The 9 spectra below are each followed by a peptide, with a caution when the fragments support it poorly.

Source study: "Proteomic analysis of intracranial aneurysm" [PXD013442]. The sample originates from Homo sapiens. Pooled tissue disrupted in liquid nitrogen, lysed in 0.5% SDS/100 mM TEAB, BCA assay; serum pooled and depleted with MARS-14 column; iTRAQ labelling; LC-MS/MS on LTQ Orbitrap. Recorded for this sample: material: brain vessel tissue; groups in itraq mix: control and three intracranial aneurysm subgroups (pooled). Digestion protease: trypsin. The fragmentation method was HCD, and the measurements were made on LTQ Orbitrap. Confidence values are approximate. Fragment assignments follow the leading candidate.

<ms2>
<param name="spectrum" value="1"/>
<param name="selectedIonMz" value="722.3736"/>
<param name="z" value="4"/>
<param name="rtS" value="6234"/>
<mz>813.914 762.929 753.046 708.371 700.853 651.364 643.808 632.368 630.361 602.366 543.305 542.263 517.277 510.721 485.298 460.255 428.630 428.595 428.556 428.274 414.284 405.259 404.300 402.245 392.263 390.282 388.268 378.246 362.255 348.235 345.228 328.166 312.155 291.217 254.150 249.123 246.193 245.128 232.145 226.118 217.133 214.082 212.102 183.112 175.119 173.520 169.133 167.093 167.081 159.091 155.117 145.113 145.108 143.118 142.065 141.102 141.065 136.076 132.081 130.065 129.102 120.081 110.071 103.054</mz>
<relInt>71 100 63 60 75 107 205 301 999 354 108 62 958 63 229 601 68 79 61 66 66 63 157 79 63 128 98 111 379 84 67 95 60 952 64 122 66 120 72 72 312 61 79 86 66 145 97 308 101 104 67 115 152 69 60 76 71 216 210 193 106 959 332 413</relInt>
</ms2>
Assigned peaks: y1+ (291.217), y2+ (485.298), y3+ (632.368), y8++ (643.808), y12++ (813.914), y18+++ (753.046), b1+ (232.145), b2+ (345.228), b3+ (460.255), b4+ (517.277), b5+ (630.361), a5+ (602.366), int PF-CO (217.133), int PF (245.128), int FT (249.123), Imm-H (110.071), Imm-F (120.081)
ID: (+144.10)-SLDGIPFTVDAGGLIHC(+57.02)IEDFH(+57.02)K(+144.10)
Assignment confidence: 40%
Other possibilities: none of these 60%

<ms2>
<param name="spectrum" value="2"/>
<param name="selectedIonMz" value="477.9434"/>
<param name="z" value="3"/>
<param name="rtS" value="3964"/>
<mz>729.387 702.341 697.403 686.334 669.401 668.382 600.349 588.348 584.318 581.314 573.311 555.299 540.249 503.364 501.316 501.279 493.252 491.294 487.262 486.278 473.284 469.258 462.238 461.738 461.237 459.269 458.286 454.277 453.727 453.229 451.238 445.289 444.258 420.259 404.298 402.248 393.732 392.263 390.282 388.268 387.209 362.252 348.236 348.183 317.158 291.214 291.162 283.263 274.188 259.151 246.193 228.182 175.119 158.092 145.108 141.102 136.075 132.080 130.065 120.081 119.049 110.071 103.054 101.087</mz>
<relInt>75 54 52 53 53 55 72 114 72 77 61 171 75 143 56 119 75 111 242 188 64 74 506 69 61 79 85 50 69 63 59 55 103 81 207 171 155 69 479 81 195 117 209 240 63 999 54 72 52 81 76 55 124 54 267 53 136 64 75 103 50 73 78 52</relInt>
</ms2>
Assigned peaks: y1+ (291.214), y2+ (390.282), y3+ (503.364), b1+ (259.151), b2+ (387.209), b3+ (486.278), b4+ (573.311), y1-NH3+ (274.188), b4-H2O+ (555.299), b5-H2O+ (668.382), a3+ (458.286), cleaved tag (145.108)
ID: (+144.10)-NQVSLT(-18.01)C(+57.02)LVK(+144.10)
Assignment confidence: 60%
Other possibilities: (+144.10)-NQVS(-18.01)LTC(+57.02)LVK(+144.10) 25%; none of these 15%

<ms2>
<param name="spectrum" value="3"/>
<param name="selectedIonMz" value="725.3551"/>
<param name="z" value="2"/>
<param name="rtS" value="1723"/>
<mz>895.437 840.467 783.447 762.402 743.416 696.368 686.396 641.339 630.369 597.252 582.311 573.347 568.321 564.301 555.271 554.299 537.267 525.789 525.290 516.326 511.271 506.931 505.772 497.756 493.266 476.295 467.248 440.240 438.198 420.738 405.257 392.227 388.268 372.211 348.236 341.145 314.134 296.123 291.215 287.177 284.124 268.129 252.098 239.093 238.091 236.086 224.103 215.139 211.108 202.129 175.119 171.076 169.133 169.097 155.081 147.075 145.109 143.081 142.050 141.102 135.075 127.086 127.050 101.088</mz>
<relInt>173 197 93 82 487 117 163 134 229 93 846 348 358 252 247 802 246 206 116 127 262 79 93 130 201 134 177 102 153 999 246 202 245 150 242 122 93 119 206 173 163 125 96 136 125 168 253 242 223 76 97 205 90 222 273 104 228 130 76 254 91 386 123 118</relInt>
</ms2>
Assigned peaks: y2+ (215.139), y6+ (555.271), b2+ (440.240), b3+ (511.271), b4+ (582.311), b7+ (895.437), y6-H2O+ (537.267), b3-H2O+ (493.266), b4-H2O+ (564.301), b6-H2O+ (762.402), cleaved tag (145.109)
ID: (+144.10)-H(+57.02)TAAPTDPADGPV
Assignment confidence: 40%
Other possibilities: none of these 60%

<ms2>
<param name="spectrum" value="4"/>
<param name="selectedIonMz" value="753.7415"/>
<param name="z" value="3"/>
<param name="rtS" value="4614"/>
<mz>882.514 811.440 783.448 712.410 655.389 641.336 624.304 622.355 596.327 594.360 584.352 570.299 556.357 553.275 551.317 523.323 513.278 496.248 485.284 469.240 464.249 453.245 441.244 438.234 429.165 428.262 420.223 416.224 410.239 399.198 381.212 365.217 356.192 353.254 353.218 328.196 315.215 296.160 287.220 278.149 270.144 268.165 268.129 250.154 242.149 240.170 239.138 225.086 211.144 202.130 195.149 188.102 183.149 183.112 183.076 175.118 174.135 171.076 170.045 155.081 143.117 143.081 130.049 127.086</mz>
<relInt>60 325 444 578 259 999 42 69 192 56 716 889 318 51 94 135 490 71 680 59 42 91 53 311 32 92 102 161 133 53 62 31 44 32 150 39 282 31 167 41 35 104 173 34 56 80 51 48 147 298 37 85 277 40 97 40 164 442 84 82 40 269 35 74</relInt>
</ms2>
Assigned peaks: y1+ (175.118), y4+ (416.224), y5+ (513.278), y6+ (570.299), y7+ (641.336), y9+ (811.440), y13++ (596.327), b1+ (202.130), b2+ (315.215), b3+ (428.262), b4+ (485.284), b5+ (584.352), b6+ (655.389), b7+ (712.410), b8+ (783.448), b9+ (882.514), y4-NH3+ (399.198), y5-NH3+ (496.248), y6-NH3+ (553.275), y7-NH3+ (624.304), a1+ (174.135), a2+ (287.220), a5+ (556.357), int GP-CO (127.086), int P(+15.99)G-CO (143.081), int GP (155.081), int P(+15.99)G (171.076), int PL-CO (183.149), int PL (211.144), int GIA (242.149), int P(+15.99)GP (268.129), int GPL (268.165), int P(+15.99)GV (270.144), int P(+15.99)GPL (381.212), int P(+15.99)GPLG (438.234), int P(+15.99)GVAGA (469.240), int P(+15.99)GPLGI (551.317)
ID: (+144.10)-GLP(+15.99)GVAGAVGEP(+15.99)GPLGIAGPP(+15.99)GAR
Assignment confidence: 70%
Other possibilities: none of these 30%

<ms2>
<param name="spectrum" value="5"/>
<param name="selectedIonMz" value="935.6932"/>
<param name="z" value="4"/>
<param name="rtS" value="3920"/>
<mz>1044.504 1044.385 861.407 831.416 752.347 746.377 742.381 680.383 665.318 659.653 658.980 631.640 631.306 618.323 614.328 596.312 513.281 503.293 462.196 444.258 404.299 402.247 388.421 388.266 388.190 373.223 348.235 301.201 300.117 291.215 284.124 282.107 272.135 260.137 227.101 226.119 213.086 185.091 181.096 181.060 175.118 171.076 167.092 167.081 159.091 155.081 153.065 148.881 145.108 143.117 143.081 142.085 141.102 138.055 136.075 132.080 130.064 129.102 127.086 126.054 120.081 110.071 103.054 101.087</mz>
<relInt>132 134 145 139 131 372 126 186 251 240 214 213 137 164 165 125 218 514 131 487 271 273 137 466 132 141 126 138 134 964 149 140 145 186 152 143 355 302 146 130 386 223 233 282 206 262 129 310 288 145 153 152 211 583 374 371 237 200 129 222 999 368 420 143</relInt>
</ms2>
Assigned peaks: y1+ (175.118), y3+ (402.247), y4+ (503.293), y5+ (618.323), y6+ (746.377), y7+ (861.407), y13++ (752.347), b1+ (260.137), b2+ (373.223), b3+ (444.258), b15+++ (631.306), y2-NH3+ (272.135), b4-H2O+ (513.281), b5-H2O+ (614.328), int PDS-H2O (282.107), int PDS (300.117), Imm-H (110.071), Imm-Y (136.075), cleaved tag (145.108), b15+++ isotope (631.640)
ID: (+144.10)-DIASTPHELYRN(+0.98)DYATMLPDSTEIDQDTINR
Assignment confidence: 55%
Other possibilities: (+144.10)-DIASTPHELYRNDYATMLPDSTEIDQDTINR at M+1 35%

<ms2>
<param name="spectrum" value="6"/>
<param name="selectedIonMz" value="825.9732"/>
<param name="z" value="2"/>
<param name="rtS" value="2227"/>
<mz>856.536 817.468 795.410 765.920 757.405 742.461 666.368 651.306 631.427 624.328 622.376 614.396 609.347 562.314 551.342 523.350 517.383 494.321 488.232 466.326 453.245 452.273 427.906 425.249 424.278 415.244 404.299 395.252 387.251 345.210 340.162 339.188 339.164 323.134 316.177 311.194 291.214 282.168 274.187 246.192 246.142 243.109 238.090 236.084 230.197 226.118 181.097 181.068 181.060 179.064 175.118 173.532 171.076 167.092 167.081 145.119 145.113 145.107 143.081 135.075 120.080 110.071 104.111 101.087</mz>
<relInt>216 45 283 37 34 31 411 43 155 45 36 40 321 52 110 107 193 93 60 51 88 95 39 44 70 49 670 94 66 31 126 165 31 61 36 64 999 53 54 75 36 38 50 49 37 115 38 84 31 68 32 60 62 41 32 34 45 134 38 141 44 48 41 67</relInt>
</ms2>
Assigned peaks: y1+ (291.214), y2+ (404.299), y3+ (517.383), y4+ (631.427), y6+ (856.536), b1+ (339.188), b2+ (452.273), b3+ (551.342), b4+ (666.368), b5+ (795.410), b9++ (624.328), y1-NH3+ (274.187), y4-NH3+ (614.396), y5-NH3+ (742.461), a1+ (311.194), a2+ (424.278), a3+ (523.350), precursor-NH3++ (817.468), int PQ (226.118), int QN (243.109), int PQN (340.162), int PQNL (453.245), Imm-H (110.071)
ID: (+144.10)-H(+57.02)LVDEPQNLIK(+144.10)
Assignment confidence: 65%
Other possibilities: (+144.10)-HLVDE(+57.02)PQNLIK(+144.10) 5%; none of these 30%

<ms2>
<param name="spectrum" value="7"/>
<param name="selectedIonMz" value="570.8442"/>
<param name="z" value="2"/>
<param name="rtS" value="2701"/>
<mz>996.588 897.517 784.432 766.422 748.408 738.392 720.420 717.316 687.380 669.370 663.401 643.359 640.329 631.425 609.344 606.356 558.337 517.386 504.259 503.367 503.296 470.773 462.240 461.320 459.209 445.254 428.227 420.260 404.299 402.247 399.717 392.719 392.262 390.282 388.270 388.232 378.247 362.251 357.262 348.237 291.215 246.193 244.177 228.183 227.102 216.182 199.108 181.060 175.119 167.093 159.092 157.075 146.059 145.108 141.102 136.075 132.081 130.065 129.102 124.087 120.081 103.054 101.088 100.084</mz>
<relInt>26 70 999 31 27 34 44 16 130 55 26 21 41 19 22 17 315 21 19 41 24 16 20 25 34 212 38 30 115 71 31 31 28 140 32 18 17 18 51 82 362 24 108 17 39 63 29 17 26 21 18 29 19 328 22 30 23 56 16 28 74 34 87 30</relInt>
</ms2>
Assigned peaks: y1+ (291.215), y2+ (348.237), y3+ (445.254), y4+ (558.337), y5+ (687.380), y6+ (784.432), y6++ (392.719), y7+ (897.517), b1+ (244.177), b2+ (357.262), y3-NH3+ (428.227), y5-H2O+ (669.370), y6-H2O+ (766.422), a1+ (216.182), int PE-CO (199.108), int PE (227.102), cleaved tag (145.108)
ID: (+144.10)-VIPELN(-17.03)GK(+144.10)
Assignment confidence: 75%
Other possibilities: none of these 25%

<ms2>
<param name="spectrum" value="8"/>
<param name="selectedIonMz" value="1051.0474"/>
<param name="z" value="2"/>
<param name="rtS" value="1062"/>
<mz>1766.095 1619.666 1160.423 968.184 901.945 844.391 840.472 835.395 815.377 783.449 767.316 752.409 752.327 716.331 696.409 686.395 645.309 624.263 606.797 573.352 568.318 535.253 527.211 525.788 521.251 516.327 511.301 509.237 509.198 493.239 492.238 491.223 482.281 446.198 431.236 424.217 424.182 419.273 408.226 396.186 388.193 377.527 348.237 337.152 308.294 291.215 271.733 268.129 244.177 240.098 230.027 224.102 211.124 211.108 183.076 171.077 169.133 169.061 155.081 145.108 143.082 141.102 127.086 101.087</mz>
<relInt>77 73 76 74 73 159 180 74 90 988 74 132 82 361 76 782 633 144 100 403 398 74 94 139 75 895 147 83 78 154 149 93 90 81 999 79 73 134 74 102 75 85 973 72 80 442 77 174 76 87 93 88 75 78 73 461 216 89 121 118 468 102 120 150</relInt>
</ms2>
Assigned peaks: y1+ (291.215), y2+ (348.237), y3+ (419.273), y4+ (516.327), y5+ (573.352), y6+ (686.395), y7+ (783.449), y8+ (840.472), y10++ (525.788), b1+ (244.177), b4+ (511.301), b5+ (568.318), b7+ (752.409), int GP-CO (127.086), int P(+15.99)G-CO (143.082), int GP (155.081), int P(+15.99)G (171.077), int PP(+15.99) (211.108), int GPP(+15.99) (268.129), int P(+15.99)GPAG (396.186), int PP(+15.99)GPAG (493.239), int PP(+15.99)GPSG (509.237), int PP(+15.99)GPP(+15.99)G (535.253), cleaved tag (145.108)
ID: (+144.10)-VGPP(+15.99)GPSGNAGPP(+15.99)GPP(+15.99)GPAGK(+144.10)
Assignment confidence: 65%
Other possibilities: none of these 35%

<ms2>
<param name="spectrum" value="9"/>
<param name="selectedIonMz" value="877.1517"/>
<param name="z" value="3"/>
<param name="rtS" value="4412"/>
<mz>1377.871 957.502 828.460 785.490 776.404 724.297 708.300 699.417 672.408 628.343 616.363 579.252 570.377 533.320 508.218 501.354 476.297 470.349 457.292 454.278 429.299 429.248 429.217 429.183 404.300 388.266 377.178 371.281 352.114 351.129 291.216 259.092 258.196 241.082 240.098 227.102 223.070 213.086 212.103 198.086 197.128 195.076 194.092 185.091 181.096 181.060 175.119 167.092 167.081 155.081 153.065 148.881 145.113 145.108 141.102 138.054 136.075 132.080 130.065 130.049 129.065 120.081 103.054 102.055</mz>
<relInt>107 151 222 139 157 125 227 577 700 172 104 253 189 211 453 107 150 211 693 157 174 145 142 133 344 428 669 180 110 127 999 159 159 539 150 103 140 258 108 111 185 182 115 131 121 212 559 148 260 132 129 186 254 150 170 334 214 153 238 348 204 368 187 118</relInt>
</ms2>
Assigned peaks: y1+ (291.216), y3+ (476.297), y4+ (533.320), y6+ (776.404), b1+ (258.196), b2+ (371.281), b3+ (470.349), b5+ (672.408), b6+ (785.490), Imm-E (102.055)
ID: (+144.10)-LLVSDIQTIQPSLNSVNEGGQK(+144.10) at M+1
Assignment confidence: 80%
Other possibilities: (+144.10)-LLVSDIQTIQPSLN(+0.98)SVNEGGQK(+144.10) 5%; none of these 15%